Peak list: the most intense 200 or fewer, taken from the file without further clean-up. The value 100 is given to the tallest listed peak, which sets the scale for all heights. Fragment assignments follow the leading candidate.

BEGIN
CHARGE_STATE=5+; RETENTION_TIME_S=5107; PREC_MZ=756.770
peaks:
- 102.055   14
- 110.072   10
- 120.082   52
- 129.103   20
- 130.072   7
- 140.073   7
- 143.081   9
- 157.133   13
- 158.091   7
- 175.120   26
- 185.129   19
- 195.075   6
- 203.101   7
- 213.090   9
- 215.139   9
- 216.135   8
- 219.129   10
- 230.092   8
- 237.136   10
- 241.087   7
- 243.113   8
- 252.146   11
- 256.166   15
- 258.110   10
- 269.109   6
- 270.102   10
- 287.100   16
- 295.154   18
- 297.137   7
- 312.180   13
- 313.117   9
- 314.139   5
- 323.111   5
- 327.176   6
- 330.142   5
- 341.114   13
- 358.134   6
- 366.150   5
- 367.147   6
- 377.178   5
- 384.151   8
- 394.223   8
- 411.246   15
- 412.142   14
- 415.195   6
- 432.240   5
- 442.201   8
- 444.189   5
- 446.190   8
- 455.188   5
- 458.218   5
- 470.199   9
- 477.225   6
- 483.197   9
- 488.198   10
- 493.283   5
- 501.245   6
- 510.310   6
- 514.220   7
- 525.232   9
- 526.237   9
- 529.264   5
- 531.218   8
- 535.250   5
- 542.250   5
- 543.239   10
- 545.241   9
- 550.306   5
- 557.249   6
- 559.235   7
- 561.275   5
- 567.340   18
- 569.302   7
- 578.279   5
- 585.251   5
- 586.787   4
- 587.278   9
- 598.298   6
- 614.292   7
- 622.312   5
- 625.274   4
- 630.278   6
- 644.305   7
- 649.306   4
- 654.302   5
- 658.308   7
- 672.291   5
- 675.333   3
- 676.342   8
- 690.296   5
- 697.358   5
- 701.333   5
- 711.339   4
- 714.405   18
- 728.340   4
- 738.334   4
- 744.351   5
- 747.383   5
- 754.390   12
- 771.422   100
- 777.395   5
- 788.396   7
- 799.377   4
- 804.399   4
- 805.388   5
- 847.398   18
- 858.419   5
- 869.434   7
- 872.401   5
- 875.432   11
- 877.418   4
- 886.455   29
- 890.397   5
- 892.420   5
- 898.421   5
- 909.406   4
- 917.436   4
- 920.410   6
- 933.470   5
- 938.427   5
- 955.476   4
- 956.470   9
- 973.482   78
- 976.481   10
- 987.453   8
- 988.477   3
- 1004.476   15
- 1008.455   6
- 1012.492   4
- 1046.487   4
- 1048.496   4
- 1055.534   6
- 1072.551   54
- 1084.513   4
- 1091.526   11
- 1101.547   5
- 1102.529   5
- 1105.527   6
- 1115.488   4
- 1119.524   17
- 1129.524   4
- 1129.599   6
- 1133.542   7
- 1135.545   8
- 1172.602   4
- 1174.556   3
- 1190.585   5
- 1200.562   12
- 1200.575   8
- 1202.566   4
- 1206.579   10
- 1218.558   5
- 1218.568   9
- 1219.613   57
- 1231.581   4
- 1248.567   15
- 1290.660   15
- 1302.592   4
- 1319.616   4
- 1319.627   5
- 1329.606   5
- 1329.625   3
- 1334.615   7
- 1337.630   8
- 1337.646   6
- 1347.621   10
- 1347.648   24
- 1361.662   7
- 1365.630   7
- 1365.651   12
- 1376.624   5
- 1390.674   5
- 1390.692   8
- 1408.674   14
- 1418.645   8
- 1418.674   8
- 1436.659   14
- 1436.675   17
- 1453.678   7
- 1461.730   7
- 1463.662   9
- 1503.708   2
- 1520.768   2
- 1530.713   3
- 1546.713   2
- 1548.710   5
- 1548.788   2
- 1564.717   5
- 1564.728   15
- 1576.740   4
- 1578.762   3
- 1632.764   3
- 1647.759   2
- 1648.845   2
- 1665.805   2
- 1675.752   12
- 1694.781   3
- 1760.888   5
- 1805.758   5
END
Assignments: 102.06 a1, 110.07 imm. H, 120.08 imm. F, 143.08 AA internal, 157.13 LA-CO internal, 158.09 y1-NH3, 175.12 y1, 185.13 LA internal, 203.10 a2, 213.09 b2-H2O, 216.14 SK internal, 237.14 VH internal, 256.17 LAA internal, 258.11 QE internal, 287.10 DNG internal, 295.15 y2-NH3, 312.18 y2, 358.13 ADNG internal, 394.22 y3-NH3, 411.25 y3, 493.28 y4-NH3, 510.31 y4, 543.24 b5-H2O, 550.31 y5-NH3, 567.34 y5, 672.29 b6-H2O, 690.30 b6, 714.41 y6, 754.39 y7-NH3, 771.42 y7, 847.40 b15²⁺, 869.43 y8-NH3, 886.46 y8, 955.48 y9-H2O, 956.47 y9-NH3, 973.48 y9, 1046.49 b9, 1055.53 y10-NH3, 1072.55 y10, 1102.53 b21²⁺, 1129.52 b10-H2O, 1172.60 y23²⁺, 1200.56 b11-H2O, 1202.57 b35³⁺, 1218.57 b11, 1219.61 y11, 1290.66 y12, 1337.63 a12, 1347.62 b12-H2O, 1365.63 b12, 1408.67 a13, 1418.65 b13-H2O, 1436.66 b13, 1461.73 y14, 1546.71 b14-H2O, 1564.73 b14, 1576.74 y15, 1647.76 y16, 1675.75 b15-H2O
First choice: ETSKDEAERTAFAQELAALAADNGAFVSDGFGVVHR (strong, 90%)
Monoisotopic mass: 3778.8187 Da
Matched intensity: 50%
Bonds covered: 22 of 35
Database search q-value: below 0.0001
Precursor neutral mass: 3778.814 Da

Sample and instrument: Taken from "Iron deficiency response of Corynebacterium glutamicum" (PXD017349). Origin (species): Corynebacterium glutamicum ATCC 13032. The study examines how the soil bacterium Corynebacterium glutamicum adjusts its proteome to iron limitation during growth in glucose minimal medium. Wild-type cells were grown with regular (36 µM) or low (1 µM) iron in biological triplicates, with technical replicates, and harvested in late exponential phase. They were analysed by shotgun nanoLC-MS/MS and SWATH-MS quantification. Digested with trypsin. What were the spectra measured on? TripleTOF 6600.